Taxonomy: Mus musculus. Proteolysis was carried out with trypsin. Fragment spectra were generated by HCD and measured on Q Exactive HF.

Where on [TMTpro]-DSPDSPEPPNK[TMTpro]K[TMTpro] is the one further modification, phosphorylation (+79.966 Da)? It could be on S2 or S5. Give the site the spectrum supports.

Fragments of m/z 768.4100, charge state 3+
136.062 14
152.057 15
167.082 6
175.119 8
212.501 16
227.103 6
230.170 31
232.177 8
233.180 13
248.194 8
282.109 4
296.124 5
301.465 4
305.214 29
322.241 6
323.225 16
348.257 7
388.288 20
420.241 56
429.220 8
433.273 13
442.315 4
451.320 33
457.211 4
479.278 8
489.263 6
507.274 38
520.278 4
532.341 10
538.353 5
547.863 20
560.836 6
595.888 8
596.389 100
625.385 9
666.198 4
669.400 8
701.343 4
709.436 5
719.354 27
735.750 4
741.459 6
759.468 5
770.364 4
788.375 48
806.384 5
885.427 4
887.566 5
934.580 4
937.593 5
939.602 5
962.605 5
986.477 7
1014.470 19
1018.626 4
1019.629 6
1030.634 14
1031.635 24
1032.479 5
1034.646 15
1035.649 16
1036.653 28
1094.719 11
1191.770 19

The site that agrees with b2+ at 507.274 and b4+ at 719.354 is S5 and not S2. The peptide is [TMTpro]-DSPDS[Phospho]PEPPNK[TMTpro]K[TMTpro]; the site is S5.

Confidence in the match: very high
Fragment assignments: 227.103 int(PE), 305.214 intact tag, 420.241 b1+, 442.315 y2++, 451.320 y1+, 479.278 a2+, 489.263 b2-H2O+, 507.274 b2+, 547.863 y4++, 596.389 y5++, 701.343 b4-H2O+, 709.436 y7++, 719.354 b4+, 735.750 precursor-H3PO4+++, 741.459 int(PPNK[TMTpro]), 788.375 b5-H3PO4+, 885.427 b6-H3PO4+, 1014.470 b7-H3PO4+, 1094.719 y4+, 1191.770 y5+